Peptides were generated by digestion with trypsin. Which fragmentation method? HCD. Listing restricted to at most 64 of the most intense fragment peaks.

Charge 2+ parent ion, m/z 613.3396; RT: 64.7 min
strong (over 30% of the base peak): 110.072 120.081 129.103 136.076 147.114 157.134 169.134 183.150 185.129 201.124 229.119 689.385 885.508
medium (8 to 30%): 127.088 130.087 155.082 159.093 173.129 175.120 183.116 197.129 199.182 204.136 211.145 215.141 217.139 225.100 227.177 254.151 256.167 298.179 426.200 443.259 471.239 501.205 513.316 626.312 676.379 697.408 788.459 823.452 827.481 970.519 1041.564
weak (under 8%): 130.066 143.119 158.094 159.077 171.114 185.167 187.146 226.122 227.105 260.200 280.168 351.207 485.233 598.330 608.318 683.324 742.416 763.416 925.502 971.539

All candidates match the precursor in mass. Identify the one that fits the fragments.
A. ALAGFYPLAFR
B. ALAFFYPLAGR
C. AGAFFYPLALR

The answer is B. b and y ions matched to peaks: 5 for A, 8 for B and 1 for C.

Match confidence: near certain, 99%
Fragment assignments: y1 = 175.120; y5 = 513.316; y6 = 676.379; y7 = 823.452; y8 = 970.519; y9 = 1041.564; b2 = 185.129; b3 = 256.167; y1-NH3 = 158.094; a2 = 157.134; imm F = 120.081; imm Y = 136.076